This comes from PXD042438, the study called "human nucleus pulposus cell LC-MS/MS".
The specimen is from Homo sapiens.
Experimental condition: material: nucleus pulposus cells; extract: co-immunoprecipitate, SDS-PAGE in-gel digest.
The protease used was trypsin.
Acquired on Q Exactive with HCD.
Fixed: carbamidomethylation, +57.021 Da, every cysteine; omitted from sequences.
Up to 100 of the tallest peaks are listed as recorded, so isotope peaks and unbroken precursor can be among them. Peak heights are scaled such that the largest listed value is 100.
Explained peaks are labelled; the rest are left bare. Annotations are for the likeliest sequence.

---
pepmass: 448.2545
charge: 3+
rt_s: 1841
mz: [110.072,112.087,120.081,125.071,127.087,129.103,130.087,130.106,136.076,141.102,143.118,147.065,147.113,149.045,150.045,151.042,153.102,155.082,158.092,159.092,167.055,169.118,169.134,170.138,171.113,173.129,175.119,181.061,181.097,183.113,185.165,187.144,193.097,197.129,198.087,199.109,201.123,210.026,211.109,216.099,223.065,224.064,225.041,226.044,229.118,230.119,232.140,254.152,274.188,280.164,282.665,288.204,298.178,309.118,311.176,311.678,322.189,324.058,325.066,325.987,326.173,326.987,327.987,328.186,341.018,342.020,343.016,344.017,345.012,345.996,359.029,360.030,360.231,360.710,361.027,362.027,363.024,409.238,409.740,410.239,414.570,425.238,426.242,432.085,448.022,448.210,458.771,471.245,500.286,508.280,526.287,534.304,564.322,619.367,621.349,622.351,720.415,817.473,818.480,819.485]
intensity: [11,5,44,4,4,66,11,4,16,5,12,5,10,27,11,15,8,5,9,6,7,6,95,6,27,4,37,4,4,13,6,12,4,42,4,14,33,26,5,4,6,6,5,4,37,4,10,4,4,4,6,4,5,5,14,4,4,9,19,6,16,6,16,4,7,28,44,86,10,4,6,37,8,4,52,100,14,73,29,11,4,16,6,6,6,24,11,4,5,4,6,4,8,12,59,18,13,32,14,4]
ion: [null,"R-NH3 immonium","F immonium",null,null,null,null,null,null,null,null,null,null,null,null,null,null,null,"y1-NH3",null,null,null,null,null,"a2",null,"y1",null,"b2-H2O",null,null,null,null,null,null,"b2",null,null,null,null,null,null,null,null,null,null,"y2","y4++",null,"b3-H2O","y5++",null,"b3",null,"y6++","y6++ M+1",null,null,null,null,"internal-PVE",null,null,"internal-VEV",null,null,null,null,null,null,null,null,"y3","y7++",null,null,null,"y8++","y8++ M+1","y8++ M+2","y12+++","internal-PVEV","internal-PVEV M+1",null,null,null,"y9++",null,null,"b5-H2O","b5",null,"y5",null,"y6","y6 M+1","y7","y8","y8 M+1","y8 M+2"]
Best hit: TPVEVPVGGFKGR
Estimated probability: 0.99
Alternatives: none found
PTMs: none; Chemical formula: C61H99N17O17; Calculated mass: 1341.7405 Da; Precursor mass error: +0.9 ppm; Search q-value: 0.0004; Protein match: Plectin (PLEC, Q15149); Residues: 3374-3386; Observed mass: 1341.742 Da; Residues the ladder does not order: none